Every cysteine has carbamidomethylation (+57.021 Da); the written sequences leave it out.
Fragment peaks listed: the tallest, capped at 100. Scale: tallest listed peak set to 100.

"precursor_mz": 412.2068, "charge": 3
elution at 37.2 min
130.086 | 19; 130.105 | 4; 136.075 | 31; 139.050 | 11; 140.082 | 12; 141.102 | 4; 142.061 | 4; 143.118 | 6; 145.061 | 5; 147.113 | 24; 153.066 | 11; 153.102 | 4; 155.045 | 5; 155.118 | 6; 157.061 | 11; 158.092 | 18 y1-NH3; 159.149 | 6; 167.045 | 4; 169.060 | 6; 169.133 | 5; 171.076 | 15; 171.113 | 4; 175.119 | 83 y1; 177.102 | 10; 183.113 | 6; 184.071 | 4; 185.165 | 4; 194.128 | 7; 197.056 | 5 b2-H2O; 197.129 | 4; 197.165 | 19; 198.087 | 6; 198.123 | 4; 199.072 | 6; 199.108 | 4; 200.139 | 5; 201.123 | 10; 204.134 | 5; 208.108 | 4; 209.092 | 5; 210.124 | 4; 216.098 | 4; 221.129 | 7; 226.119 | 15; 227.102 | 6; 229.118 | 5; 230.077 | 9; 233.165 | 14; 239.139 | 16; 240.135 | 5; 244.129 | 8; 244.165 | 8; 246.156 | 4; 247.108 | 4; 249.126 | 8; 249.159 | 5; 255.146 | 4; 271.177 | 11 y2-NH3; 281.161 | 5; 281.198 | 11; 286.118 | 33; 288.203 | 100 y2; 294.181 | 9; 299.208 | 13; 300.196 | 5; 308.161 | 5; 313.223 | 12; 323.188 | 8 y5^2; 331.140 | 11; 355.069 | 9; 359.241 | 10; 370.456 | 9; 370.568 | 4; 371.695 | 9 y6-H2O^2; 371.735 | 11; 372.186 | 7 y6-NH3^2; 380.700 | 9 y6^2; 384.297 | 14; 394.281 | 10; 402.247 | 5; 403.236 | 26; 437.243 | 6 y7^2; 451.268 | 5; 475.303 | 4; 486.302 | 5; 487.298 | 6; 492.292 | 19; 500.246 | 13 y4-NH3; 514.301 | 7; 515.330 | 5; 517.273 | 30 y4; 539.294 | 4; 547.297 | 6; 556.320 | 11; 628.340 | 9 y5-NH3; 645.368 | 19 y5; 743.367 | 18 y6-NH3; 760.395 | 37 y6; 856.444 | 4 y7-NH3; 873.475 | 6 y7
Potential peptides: {"[+42.0106]-DGFIDKNDLR": "99%"}
Formula: C53H83N15O19
Monoisotopic mass: 1233.5990 Da
Precursor error: -0.3 ppm
Matched intensity: 36%
Bonds covered: 6 of 9
Taxon: Homo sapiens
Order taken from the database: D1-F3, N7-D8

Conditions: This one is from Homo sapiens. Sample details: clinical group: histologically normal; time: fetal; material: heart; extract: SDS-PAGE gel protein fractionation; method: gel fractionation, LTQ Orbitrap Velos; fraction: 22. The protein sample was treated with trypsin for digestion. Fragmentation was carried out by HCD.